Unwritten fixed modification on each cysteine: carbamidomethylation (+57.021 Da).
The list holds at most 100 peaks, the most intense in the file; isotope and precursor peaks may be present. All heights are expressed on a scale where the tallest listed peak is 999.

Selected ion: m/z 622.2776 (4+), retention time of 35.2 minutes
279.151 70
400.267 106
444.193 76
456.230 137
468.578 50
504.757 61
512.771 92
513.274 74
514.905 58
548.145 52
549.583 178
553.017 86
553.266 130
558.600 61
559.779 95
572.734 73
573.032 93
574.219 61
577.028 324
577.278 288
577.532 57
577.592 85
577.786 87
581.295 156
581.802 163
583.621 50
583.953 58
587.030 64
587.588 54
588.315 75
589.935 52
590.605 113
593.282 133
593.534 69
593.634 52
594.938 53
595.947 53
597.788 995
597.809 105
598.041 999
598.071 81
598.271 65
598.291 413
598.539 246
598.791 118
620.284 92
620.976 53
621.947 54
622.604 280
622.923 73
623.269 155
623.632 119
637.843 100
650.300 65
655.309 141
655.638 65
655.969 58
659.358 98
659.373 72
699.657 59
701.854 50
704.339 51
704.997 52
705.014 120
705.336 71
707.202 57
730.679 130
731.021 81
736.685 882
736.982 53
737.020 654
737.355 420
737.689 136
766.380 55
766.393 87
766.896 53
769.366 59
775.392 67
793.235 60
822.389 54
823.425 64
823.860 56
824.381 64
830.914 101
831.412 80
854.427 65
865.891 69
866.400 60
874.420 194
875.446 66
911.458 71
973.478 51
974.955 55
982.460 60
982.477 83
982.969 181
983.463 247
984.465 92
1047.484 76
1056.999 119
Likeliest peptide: T(+79.97)PPFSESEEQLHLHDAGMKPR (0.75) / TPPFS(+79.97)ESEEQLHLHDAGMKPR (0.15)
Ion assignments (first sequence): 400.267 = y3+ | 456.230 = y8++ | 512.771 = y9++ | 513.274 = y9++ isotope | 577.028 = y20++++ | 577.278 = y20++++ isotope | 577.532 = y20++++ 2nd isotope | 577.786 = y20++++ 3rd isotope | 581.295 = y10++ | 581.802 = y10++ isotope | 597.788 = p-H3PO4++++ | 598.041 = p-H3PO4++++ isotope | 598.291 = p-H3PO4++++ 2nd isotope | 598.539 = p-H3PO4++++ 3rd isotope | 637.843 = y11++ | 655.309 = y17+++ | 655.638 = y17+++ isotope | 655.969 = y17+++ 2nd isotope | 659.373 = y6+ | 704.339 = y18+++ | 736.685 = y19+++ | 737.020 = y19+++ isotope | 737.355 = y19+++ 2nd isotope | 737.689 = y19+++ 3rd isotope | 766.393 = y13++ | 766.896 = y13++ isotope | 822.389 = y14-NH3++ | 830.914 = y14++ | 831.412 = y14++ isotope | 874.420 = y15++ | 911.458 = y8+ | 973.478 = y17-H2O++ | 982.477 = y17++ | 1047.484 = y18-NH3++

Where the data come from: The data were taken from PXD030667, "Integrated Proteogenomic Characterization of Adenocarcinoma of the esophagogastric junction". Organism: Homo sapiens. Proteins were proteolysed with trypsin. Instrument used: autoflex.